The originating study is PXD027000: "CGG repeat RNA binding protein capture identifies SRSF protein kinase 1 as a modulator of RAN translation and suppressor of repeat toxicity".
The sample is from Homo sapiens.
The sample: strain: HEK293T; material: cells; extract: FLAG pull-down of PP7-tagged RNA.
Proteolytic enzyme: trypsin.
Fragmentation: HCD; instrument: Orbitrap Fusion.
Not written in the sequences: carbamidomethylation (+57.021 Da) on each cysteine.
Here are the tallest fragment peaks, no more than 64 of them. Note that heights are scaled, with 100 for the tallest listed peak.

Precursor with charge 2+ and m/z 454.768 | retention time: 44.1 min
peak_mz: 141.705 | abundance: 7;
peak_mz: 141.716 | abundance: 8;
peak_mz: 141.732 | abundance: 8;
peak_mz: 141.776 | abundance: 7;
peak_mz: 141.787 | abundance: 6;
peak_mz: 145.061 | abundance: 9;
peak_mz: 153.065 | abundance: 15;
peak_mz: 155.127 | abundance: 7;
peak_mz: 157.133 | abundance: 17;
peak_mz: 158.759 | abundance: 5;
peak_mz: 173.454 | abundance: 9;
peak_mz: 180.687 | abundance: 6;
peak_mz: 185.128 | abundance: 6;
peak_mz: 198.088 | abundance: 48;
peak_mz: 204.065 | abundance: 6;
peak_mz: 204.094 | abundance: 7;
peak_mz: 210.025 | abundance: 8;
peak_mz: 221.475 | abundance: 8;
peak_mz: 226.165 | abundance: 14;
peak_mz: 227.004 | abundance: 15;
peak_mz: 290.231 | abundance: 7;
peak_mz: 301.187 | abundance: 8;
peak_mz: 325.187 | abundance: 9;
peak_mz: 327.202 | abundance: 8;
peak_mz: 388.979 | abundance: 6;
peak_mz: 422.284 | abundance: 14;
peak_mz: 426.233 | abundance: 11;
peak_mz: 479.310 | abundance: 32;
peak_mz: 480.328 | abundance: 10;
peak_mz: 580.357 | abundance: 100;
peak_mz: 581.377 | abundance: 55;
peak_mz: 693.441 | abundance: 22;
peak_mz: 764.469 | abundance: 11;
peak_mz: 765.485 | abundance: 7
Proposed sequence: GSAITGPVAK[Label:13C(6)15N(2)] [very high]
PTMs: a heavy SILAC label on K10; Matched intensity: 56%; Backbone bonds with an ion: 7 of 9; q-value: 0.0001; Taxon: Homo sapiens; Residues the ladder does not order: G1-S2, P7-V8
Peak annotations:
- y6, 580.357
- b3-18, 198.088
- y5, 479.310
- y7, 693.441
- AI-28 internal, 157.133
- y4, 422.284
- y2, 226.165
- y8, 764.469
- b2, 145.061
- GPVA internal, 325.187
- y1, 155.127
- AI internal, 185.128